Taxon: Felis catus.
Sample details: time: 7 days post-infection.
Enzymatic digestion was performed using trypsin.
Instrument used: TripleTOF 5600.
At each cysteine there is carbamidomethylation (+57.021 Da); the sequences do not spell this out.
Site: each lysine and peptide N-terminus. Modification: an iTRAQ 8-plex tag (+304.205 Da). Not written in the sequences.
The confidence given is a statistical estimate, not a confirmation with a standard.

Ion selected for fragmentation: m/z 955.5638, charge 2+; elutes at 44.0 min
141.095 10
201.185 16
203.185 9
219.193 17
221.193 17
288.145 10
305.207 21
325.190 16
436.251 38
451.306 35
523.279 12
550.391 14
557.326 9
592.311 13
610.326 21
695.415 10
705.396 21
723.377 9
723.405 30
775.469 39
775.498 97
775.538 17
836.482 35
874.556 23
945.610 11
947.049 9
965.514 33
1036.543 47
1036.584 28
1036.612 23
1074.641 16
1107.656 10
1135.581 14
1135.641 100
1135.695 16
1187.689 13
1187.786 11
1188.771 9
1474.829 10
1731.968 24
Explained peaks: 550.391 [y2], 775.498 [y4], 874.556 [y5], 945.610 [y6], 1074.641 [y7], 436.251 [b1], 523.279 [b2], 610.326 [b3], 723.405 [b4], 836.482 [b5], 965.514 [b6], 1036.584 [b7], 1135.641 [b8], 592.311 [b3-H2O], 705.396 [b4-H2O], 947.049 [parent-NH3^2]
ID: MSSILEAVPQVK
Confidence: 99%
Next best: n/a
Mods: only the fixed ones; Chemical formula: C71[13C]14H148N20[15N]2O24S; Error: -2.0 ppm; Explained intensity: 55%; Cleavages seen: 9 of 11; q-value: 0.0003; From protein: GMP reductase (GMPR, A0ABI7Z2Y3); Organism: Felis catus; Order not fixed by the main ion series: P9-Q10, V11-K12